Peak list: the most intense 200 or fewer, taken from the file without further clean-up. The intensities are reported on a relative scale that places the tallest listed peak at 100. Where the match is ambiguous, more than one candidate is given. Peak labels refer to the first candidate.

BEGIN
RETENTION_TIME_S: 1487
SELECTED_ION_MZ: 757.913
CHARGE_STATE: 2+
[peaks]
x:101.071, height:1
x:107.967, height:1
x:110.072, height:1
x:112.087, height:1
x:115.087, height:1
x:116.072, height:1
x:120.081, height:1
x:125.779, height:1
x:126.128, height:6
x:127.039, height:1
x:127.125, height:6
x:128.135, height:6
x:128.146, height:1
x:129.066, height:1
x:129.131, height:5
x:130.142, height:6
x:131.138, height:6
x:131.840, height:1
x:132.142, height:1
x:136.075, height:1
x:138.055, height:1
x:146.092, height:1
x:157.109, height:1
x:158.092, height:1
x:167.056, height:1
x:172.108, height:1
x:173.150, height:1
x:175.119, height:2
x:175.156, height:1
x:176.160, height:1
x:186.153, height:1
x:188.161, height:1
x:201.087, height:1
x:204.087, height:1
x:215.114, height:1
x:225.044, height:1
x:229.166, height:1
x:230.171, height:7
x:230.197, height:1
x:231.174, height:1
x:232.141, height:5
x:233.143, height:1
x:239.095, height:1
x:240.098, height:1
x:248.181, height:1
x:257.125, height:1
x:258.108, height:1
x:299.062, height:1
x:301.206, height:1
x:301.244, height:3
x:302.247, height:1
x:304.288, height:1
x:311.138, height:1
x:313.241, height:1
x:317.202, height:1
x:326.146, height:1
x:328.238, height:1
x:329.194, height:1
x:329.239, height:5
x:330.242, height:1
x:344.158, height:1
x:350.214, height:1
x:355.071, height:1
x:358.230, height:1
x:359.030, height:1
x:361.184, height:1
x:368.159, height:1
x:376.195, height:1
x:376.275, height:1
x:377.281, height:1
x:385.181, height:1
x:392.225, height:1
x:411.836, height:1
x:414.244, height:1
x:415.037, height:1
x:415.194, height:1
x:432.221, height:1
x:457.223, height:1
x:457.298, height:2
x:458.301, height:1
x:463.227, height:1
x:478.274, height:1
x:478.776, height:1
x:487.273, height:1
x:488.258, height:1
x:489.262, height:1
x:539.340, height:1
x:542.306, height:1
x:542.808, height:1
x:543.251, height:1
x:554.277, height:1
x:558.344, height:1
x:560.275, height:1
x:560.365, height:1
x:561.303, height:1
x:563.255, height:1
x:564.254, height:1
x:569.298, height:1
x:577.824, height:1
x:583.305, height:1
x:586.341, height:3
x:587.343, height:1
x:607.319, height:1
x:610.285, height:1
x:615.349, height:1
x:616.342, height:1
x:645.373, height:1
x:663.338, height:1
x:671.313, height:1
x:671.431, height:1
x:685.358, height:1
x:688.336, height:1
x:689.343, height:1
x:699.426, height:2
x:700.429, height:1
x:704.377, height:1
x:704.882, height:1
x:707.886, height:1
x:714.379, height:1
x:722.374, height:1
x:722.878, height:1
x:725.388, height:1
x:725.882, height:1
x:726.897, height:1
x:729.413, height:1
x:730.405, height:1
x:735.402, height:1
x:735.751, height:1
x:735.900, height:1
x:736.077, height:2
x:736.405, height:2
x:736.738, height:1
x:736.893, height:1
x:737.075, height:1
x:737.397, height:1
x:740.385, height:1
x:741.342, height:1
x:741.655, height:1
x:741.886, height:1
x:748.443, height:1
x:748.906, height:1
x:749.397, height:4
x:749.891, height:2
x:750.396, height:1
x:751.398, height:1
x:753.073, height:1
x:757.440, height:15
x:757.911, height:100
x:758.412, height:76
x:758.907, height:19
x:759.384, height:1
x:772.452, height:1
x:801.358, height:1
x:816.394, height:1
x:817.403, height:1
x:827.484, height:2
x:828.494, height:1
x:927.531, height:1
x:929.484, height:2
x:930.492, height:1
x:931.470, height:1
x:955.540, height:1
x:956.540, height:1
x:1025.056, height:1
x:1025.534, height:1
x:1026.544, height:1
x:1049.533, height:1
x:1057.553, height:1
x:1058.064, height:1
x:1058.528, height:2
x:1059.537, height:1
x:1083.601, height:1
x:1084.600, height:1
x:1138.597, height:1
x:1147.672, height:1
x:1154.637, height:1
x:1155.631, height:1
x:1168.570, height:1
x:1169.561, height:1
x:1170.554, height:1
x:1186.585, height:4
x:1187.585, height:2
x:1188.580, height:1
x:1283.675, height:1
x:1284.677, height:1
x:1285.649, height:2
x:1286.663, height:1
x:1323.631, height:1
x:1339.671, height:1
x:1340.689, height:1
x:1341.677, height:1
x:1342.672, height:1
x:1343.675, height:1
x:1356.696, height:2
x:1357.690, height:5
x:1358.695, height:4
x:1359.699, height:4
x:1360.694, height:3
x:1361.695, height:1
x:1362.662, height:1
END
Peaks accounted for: 175.119 = y1 | 232.141 = y2 | 361.184 = y3 | 432.221 = y4 | 560.275 = y5 | 688.336 = y6 | 816.394 = y7 | 929.484 = y8 | 1058.528 = y9 | 1186.585 = y10 | 329.239 = b1 | 457.298 = b2 | 586.341 = b3 | 699.426 = b4 | 827.484 = b5 | 955.540 = b6 | 1083.601 = b7 | 1154.637 = b8 | 1283.675 = b9 | 1340.689 = b10 | 157.109 = y1-H2O | 158.092 = y1-NH3 | 215.114 = y2-NH3 | 344.158 = y3-NH3 | 415.194 = y4-NH3 | 543.251 = y5-NH3 | 671.313 = y6-NH3 | 1168.570 = y10-H2O | 1169.561 = y10-NH3 | 301.244 = a1 | 558.344 = a3 | 671.431 = a4 | 748.906 = parent-H2O(2+) | 749.397 = parent-NH3(2+) | 757.911 = parent(2+) | 201.087 = internal-AE | 240.098 = internal-QE-H2O | 257.125 = internal-QQ | 258.108 = internal-QE | 385.181 = internal-QQQ | 101.071 = imm(Q) | 112.087 = imm(R-NH3) | 230.171 = whole tag | 126.128 = reporter ion | 127.125 = reporter ion | 128.135 = reporter ion | 129.131 = reporter ion | 130.142 = reporter ion | 131.138 = reporter ion | 132.142 = reporter ion iso1 | 231.174 = whole tag iso1 | 233.143 = y2 iso1 | 302.247 = a1 iso1 | 330.242 = b1 iso1 | 458.301 = b2 iso1 | 587.343 = b3 iso1 | 689.343 = y6 iso1 | 700.429 = b4 iso1 | 758.412 = parent(2+) iso1 | 758.907 = parent(2+) iso2 | 817.403 = y7 iso1 | 828.494 = b5 iso1 | 930.492 = y8 iso1 | 956.540 = b6 iso1 | 1059.537 = y9 iso1 | 1084.600 = b7 iso1 | 1155.631 = b8 iso1 | 1170.554 = y10-NH3 iso1 | 1187.585 = y10 iso1 | 1188.580 = y10 iso2 | 1284.677 = b9 iso1
First choice: [TMT6plex]-VQELQQQAEGR - 99%
Modifications: a TMT 6/10/11-plex tag on the N-terminus | Molecular formula: C60[13C]4H108N19[15N]O22 | Explained intensity: 79% | Cleavages seen: 10 of 10 | Species: Rattus norvegicus | Precursor neutral mass: 1513.811 Da

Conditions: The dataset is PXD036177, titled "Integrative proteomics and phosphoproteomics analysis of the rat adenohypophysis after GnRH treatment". Taxon: Rattus norvegicus. Experimental condition: material: adenohypophysis; multiplexed conditions: negative control and GnRH (gonadorelin) treated. The protein sample was treated with trypsin for digestion. The peptide ions were fragmented by HCD; the mass spectrometer was Q Exactive HF.